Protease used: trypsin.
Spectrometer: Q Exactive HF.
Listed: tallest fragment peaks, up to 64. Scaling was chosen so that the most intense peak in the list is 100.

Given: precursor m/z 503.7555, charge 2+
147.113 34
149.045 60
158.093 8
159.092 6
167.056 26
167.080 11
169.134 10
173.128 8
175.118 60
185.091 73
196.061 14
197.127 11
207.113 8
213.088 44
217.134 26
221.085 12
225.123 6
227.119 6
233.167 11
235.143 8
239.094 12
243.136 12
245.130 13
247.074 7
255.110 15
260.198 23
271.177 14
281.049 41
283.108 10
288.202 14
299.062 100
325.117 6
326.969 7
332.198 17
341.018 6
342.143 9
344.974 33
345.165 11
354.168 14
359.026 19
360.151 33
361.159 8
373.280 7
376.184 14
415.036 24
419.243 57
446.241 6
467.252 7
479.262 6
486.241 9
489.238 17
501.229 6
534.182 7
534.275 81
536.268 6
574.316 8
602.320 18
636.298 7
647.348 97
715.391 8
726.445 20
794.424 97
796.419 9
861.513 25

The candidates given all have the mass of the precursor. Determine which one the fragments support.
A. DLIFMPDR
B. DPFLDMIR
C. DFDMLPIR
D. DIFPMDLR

It is B, DPFLDMIR. Ion types: b and y; matched: 2 for A, 9 for B, 3 for C and 5 for D.

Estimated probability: 99%
Peak labels:
647.348: y5
794.424: y6
534.275: y4
185.091: a2
175.118: y1
419.243: y3
213.088: b2
360.151: b3
217.134: int(PF-CO)
288.202: y2
376.184: int(FLD)
271.177: y2-NH3
245.130: int(PF)
342.143: b3-H2O
158.093: y1-NH3
247.074: int(DM)
446.241: y7(2+)